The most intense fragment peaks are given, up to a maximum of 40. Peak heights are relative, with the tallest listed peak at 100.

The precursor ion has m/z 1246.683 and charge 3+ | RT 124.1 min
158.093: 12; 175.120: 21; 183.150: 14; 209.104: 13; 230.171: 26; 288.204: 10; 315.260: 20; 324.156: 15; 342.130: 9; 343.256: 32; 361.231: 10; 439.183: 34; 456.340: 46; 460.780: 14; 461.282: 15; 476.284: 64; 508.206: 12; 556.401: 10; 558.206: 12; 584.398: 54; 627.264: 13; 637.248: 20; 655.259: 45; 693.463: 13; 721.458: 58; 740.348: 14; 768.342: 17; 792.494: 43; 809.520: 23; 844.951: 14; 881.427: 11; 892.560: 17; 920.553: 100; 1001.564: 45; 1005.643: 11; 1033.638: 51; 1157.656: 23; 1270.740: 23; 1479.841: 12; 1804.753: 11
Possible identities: {"[TMT6plex]-LIQHAQIPPEDSEIITNMAHLGVPIVTDSTLR": "90%"}
Elemental formula: C162[13C]4H274N43[15N]O51S | Backbone bonds with an ion: 13 of 31 | Source protein: Syntaxin-binding protein 1 (Stxbp1, O08599) | Residues: 426-457 | Taxon: Mus musculus | Stretches of unproven order: P8-H20, G22-V23, P24-D28, S29-T30
Annotated peaks:
m/z 920.55: b6
m/z 476.28: y4
m/z 721.46: b4
m/z 584.40: b3
m/z 1033.64: b7
m/z 456.34: b2
m/z 655.26: PPEDSE internal
m/z 1001.56: y9
m/z 792.49: b5
m/z 439.18: PPED internal
m/z 343.26: b1
m/z 230.17: intact tag
m/z 1270.74: y12
m/z 1157.66: y11
m/z 175.12: y1
m/z 315.26: a1
m/z 892.56: a6
m/z 461.28: b6^2 M+1
m/z 324.16: PPE internal
m/z 460.78: b6^2
m/z 209.10: HA internal
m/z 693.46: a4
m/z 558.21: PEDSE internal
m/z 158.09: y1-17
m/z 1005.64: a7
m/z 288.20: y2
m/z 556.40: a3
m/z 361.23: b4^2
m/z 342.13: PED internal

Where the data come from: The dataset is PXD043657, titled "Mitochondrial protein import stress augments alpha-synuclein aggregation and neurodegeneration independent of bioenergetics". The origin of the sample is Mus musculus. Recorded for this sample: material: spinal cord, Triton X-100 insoluble fraction; extract: 0.5% Triton X-100 insoluble fraction. Proteins were digested with trypsin. Note that the instrument was Orbitrap Fusion Lumos.